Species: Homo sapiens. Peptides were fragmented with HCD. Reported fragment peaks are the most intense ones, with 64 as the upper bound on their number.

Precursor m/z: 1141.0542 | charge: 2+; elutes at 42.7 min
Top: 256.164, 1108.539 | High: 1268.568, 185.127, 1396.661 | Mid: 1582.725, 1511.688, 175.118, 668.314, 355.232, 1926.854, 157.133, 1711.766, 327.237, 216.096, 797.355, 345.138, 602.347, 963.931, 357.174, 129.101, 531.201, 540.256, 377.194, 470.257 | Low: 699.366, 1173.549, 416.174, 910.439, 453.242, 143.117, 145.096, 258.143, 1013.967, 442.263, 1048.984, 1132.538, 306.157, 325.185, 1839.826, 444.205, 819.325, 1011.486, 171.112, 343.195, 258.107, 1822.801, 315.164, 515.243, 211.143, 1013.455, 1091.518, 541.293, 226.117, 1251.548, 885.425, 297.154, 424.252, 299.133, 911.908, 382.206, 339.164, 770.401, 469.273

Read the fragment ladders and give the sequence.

The neutral mass is 2280.094 Da for the 2+ precursor at m/z 1141.0542.

With water plus a proton (19.018) as the starting point, the y ladder from the C-terminus reads:
y1 175.118: +156.100 = R
y2 306.157: +131.039 = M
y3 377.194: +71.037 = A
y4 540.256: +163.062 = Y
y5 668.314: +128.058 = Q
y6 797.355: +129.041 = E
y7 910.439: +113.084 = L/I
y8 1011.486: +101.047 = T
y9 1108.539: +97.053 = P
y10 1268.568: +160.029 = C(+57.02)
y11 1396.661: +128.093 = K
y12 1511.688: +115.027 = D
y13 1582.725: +71.037 = A
y14 1711.766: +129.041 = E
y15 1839.826: +128.060 = Q
y16 1926.854: +87.028 = S
How far from the last y ion to MH+? 354.25 = an unread stretch

b series, reading in from the N-terminus, initial value a proton (1.007):
b2 185.127: +184.120 = maybe A + L/I; order not shown
b3 256.164: +71.037 = A
b4 355.232: +99.068 = V
b5 442.263: +87.031 = S
b7 699.366: +257.103 = maybe A + W, or C(+57.02) + P, or E + Q; order not shown
b8 770.401: +71.035 = A
b9 885.425: +115.024 = D
b11 1173.549: +288.124 = maybe C(+57.02) + K; order not shown

Partial sequence: (184.120 Da)AVSQEADKC[+57.0215]PTLEQYAMR. L = Leu or Ile.

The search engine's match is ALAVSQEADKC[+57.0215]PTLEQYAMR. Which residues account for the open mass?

Gap 184.120 -> AL (184.121)
Its calculated mass is 2280.088 Da, and the precursor gives 2280.094.

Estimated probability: 0.99
Ions assigned: 143.117 internal AV-CO | 157.133 a2 | 171.112 internal AV | 175.118 y1 | 185.127 b2 | 216.096 internal SQ | 256.164 b3 | 258.107 internal QE | 258.143 internal AVS | 297.154 internal VSQ-H2O | 306.157 y2 | 315.164 internal VSQ | 327.237 a4 | 345.138 internal SQE | 355.232 b4 | 377.194 y3 | 416.174 internal SQEA | 424.252 b5-H2O | 442.263 b5 | 444.205 internal VSQE | 540.256 y4 | 668.314 y5 | 699.366 b7 | 770.401 b8 | 797.355 y6 | 885.425 b9 | 910.439 y7 | 911.908 y15-NH3(2+) | 963.931 y16(2+) | 1011.486 y8 | 1048.984 y18(2+) | 1091.518 y9-NH3 | 1108.539 y9 | 1132.538 prec-NH3(2+) | 1173.549 b11 | 1251.548 y10-NH3 | 1268.568 y10 | 1396.661 y11 | 1511.688 y12 | 1582.725 y13 | 1711.766 y14 | 1822.801 y15-NH3 | 1839.826 y15 | 1926.854 y16